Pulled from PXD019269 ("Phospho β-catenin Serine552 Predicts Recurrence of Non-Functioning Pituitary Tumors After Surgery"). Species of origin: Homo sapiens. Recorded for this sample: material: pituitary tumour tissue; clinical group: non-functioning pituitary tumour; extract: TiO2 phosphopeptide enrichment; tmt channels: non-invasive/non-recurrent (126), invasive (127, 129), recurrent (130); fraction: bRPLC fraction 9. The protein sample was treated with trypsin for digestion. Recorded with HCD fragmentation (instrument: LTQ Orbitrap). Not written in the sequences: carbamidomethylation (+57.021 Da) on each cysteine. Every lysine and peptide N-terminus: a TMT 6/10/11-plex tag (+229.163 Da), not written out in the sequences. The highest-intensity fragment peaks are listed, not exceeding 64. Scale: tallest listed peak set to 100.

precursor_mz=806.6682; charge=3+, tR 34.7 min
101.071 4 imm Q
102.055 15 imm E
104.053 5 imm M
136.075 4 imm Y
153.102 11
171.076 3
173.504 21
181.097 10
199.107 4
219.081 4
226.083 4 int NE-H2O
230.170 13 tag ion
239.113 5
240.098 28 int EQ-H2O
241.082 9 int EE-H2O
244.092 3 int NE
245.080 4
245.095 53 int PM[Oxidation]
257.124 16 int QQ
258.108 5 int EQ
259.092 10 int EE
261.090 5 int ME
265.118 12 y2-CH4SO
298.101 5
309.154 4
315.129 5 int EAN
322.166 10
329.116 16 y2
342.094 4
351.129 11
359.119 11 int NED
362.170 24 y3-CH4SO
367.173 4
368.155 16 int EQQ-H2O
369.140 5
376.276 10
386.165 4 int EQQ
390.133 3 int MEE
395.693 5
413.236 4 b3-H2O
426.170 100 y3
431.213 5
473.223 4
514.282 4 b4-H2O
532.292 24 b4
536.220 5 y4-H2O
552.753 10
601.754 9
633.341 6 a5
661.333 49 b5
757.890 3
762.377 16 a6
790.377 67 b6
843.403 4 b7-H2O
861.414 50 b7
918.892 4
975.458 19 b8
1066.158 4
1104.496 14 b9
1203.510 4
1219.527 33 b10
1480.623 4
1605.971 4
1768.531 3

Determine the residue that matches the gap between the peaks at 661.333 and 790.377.
Taking the difference yields 129.044, in agreement with glutamate (E), residue mass 129.043.

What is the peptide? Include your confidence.
#1 GSGTEEANEDMEEQQQPM[Oxidation]Y - 98%